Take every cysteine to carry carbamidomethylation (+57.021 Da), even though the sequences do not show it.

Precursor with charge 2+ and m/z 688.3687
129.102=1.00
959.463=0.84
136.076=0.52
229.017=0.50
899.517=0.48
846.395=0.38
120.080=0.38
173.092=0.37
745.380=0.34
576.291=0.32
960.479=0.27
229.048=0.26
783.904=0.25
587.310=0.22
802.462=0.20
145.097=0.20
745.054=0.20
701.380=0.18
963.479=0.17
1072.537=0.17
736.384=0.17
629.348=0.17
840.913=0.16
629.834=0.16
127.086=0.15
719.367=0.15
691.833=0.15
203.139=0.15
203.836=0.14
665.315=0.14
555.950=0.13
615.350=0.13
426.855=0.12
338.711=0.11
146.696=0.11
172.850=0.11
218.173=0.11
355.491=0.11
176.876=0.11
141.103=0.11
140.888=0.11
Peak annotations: y2 203.14, b8 846.40, b9 959.46, b10 1072.54, b11(2+) 587.31
Sequence: KGSISEDELITAI [0.90]
Mods: none
Calculated mass: 1374.7242 Da
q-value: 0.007
Measured neutral mass: 1374.723 Da

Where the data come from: Origin (species): Homo sapiens. For digestion, Lys-N was used. The instrument in this experiment was Orbitrap Eclipse; ions were fragmented by HCD.